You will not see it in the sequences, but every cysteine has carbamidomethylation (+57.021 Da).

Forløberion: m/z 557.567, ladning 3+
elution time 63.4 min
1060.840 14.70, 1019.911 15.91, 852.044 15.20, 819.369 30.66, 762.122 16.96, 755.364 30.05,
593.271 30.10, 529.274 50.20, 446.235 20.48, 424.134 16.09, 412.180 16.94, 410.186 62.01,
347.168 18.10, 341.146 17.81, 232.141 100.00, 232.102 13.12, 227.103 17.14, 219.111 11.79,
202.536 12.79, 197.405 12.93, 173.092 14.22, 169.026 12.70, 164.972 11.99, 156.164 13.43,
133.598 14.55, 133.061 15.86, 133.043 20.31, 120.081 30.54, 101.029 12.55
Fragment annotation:
- y2, 232.141
- y7++, 410.186
- y5-CH4SO, 529.274
- y7, 819.369
- imm. F, 120.081
- y5, 593.271
- y7-CH4SO, 755.364
- y4, 446.235
- imm. C(cam), 133.043
- y3, 347.168
- b4-H2O, 341.146
- int PE, 227.103
- b5-H2O, 412.180
- int AF, 219.111
Peptide candidates:
  AGTEAFDCPEM[+15.9949]VDGR (prob. 90%)
Chemical formula: C67H103N19O27S2
Theoretical neutral mass: 1669.6712 Da
Intensity explained: 68%
Source protein: Mitotic checkpoint serine/threonine-protein kinase bub-1 (bub-1, Q21776)
Protein positions: 866-880
Measured neutral mass: 1669.679 Da

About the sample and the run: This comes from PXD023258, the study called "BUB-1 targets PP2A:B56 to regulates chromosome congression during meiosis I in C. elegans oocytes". Organism(s): Caenorhabditis elegans. Sample conditions: material: embryo extract; genotype: endogenous GFP-tagged BUB-1; treatment: GFP nanobody pull-down. Protease: trypsin. The peptides were measured on Q Exactive Plus.